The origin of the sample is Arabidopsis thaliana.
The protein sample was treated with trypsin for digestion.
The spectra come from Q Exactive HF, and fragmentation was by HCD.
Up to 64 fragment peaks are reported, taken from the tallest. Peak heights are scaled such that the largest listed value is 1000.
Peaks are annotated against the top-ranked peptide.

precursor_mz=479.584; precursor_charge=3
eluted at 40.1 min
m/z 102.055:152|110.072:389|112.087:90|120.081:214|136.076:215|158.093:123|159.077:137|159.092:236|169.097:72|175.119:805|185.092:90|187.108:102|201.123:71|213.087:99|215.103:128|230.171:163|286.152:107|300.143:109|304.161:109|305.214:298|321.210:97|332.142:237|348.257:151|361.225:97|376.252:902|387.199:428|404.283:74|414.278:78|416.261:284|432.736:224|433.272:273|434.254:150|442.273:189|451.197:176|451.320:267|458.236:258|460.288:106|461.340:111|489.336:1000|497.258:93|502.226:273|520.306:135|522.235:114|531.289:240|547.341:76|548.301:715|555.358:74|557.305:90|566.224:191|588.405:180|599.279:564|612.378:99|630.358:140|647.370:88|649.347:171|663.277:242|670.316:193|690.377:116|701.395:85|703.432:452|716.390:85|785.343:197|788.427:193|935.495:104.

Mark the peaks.
175.119 -> y1, 304.161 -> y2, 451.197 -> y3, 566.224 -> y4, 663.277 -> y5, 332.142 -> y5++, 376.252 -> b1, 489.336 -> b2, 588.405 -> b3, 703.432 -> b4, 158.093 -> y1-NH3, 286.152 -> y2-H2O, 387.199 -> y3-CH4SO, 502.226 -> y4-CH4SO, 599.279 -> y5-CH4SO, 300.143 -> y5-CH4SO++, 670.316 -> y6-CH4SO, 785.343 -> y7-CH4SO, 348.257 -> a1, 461.340 -> a2, 102.055 -> E immonium, 112.087 -> R-NH3 immonium, 305.214 -> whole tag

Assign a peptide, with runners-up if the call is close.
(+304.21)-ALVDAPDM(+15.99)ER, very strong, 99%
Likely co-fragmented peptide: (+304.21)-QDVSAVDLQR [z=3] - 416.261 -> y3, 531.289 -> y4, 548.301 -> b2, 630.358 -> y5, 647.370 -> b3, 701.395 -> y6, 788.427 -> y7